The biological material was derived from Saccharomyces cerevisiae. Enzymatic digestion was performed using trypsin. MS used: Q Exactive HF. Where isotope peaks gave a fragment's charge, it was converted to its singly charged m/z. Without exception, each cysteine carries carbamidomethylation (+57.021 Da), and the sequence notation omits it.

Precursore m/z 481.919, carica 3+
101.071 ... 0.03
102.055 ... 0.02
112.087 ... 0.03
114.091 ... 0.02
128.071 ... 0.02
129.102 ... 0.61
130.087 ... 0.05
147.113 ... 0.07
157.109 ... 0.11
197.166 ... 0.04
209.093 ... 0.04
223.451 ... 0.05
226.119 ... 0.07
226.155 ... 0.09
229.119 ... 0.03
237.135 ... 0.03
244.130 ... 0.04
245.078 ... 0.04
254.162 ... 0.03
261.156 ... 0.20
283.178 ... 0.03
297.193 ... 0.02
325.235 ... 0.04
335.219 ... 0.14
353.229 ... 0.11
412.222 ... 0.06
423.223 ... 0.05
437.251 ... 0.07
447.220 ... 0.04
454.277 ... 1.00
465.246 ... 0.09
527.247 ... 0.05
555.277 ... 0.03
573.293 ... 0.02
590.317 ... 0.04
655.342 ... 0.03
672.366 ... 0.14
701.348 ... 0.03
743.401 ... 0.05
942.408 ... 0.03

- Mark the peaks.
  101.071 → imm(Q)
102.055 → imm(E)
129.102 → y1-H2O
130.087 → y1-NH3
147.113 → y1
244.130 → y2-NH3
261.156 → y2
447.220 → y4
555.277 → b5-H2O
573.293 → b5
655.342 → y6-NH3
672.366 → y6
701.348 → b6
743.401 → y7

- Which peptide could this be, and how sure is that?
  KLN[+0.9840]ESQAPKADNK (0.90)

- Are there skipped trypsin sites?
  Number missed: 2, directly after K1 and K9.

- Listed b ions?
  b5 and b6.